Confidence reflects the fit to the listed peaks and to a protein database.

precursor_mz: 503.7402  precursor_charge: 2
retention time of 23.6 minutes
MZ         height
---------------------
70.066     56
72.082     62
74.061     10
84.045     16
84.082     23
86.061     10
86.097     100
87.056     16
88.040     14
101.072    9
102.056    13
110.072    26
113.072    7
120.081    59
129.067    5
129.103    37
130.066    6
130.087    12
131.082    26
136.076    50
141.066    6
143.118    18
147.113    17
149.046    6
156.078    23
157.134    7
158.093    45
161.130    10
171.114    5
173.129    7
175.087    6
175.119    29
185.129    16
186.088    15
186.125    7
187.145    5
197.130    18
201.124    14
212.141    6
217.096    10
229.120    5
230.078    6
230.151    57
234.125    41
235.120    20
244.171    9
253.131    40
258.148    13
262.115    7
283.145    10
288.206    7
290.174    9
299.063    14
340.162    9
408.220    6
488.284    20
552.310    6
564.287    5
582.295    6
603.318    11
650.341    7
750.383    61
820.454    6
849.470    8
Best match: QQM(+15.99)DAELR
Posterior probability: 95%
Other contenders: nothing close
Modified residues: oxidation on M3; Precursor error: +10.8 ppm; Matched intensity: 23%; Bonds covered: 4 of 7; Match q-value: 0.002; Residues whose order the peaks leave open: Q1-M3, A5-E6
Peak annotations: imm. E-H2O 84.045 | imm. L/I 86.097 | imm. D 88.040 | a1 101.072 | imm. E 102.056 | y1-NH3 158.093 | y1 175.119 | y2 288.206 | b3-CH4SO 340.162 | y4 488.284 | y5 603.318

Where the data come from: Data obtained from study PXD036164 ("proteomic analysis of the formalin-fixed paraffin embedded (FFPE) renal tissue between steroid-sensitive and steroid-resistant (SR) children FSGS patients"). Organism(s): Homo sapiens. Sample conditions: material: kidney biopsy, formalin-fixed paraffin-embedded; clinical group: focal segmental glomerulosclerosis (children). Proteolysis: trypsin. Fragmentation was carried out by HCD, with Q Exactive HF as the instrument.